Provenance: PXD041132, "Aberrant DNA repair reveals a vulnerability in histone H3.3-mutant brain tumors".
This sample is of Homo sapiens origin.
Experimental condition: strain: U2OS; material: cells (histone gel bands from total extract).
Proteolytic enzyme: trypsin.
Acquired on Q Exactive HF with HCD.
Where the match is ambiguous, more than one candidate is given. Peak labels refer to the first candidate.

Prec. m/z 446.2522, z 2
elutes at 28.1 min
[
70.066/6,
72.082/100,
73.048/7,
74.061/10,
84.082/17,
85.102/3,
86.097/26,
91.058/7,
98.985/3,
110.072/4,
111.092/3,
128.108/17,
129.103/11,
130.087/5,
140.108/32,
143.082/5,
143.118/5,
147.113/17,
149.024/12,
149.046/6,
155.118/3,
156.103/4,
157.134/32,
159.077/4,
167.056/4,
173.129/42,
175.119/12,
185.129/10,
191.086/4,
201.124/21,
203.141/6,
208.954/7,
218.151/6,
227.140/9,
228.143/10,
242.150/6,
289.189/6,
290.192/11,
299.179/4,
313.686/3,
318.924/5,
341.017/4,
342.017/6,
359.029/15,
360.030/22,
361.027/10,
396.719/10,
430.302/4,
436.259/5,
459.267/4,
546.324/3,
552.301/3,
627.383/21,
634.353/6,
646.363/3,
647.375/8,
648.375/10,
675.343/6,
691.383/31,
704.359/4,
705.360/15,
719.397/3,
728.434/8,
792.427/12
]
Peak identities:
147.113 y_1
430.302 y_3
691.383 y_6
792.427 y_7
396.719 y_7²⁺
201.124 b_2
129.103 y_1-H2O
130.087 y_1-NH3
627.383 y_6-CH4SO
728.434 y_7-CH4SO
173.129 a_2
72.082 imm. V
74.061 imm. T
84.082 imm. K-NH3
Candidate: VTGGM[Oxidation]K[Propionyl]VK
Assignment confidence: very likely, 90%
Mods: oxidation on M5 and propionylation on K6; Formula: C38H70N10O12S; Backbone bonds with an ion: 4 of 7; Source protein: Small ribosomal subunit protein uS11 (RPS14, P62263); Location: 56-63; Residues the ladder does not order: G3-M5, K6-V7